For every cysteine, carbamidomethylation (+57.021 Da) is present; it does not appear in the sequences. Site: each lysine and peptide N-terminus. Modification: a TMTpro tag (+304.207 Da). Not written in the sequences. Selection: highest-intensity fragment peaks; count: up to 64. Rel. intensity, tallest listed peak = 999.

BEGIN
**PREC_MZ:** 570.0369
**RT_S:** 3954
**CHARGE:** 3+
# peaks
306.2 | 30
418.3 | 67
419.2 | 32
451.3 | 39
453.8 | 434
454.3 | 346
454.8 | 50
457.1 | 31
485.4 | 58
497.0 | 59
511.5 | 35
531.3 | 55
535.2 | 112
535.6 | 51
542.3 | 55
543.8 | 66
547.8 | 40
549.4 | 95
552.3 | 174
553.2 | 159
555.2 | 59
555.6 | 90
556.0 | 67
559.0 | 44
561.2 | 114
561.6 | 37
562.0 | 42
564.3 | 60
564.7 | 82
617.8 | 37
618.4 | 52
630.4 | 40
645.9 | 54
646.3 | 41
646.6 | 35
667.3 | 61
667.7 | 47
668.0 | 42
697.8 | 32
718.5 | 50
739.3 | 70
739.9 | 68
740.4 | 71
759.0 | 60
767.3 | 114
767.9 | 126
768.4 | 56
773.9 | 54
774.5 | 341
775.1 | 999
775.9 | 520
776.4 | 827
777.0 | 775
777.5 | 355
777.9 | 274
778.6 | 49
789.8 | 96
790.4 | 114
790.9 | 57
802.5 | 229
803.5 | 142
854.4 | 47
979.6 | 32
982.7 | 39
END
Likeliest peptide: LIVGDKVTVR (confidence 0.90)
Modifications: only the fixed ones
Chemical formula: C65[13C]14H140N16[15N]4O20
Precursor error: -0.9 ppm
Explained intensity: 13%
Precursor neutral mass: 1707.089 Da
Matched peaks: b1 at 418.3 | y5++ at 453.8 | y6++ at 511.5 | b3 at 630.4 | y9++ at 645.9 | b9++ at 767.9 | b5 at 802.5 | b5 isotope at 803.5

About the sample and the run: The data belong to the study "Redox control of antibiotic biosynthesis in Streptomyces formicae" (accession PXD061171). In terms of species, the sample is from Streptomyces formicae. Sample details: material: whole-cell biomass; medium: SFM agar; time: 5 days growth. Peptides were produced with trypsin as the protease. Measured on Orbitrap Eclipse (CID). MS2 resolution: low (0.5 m/z tolerance).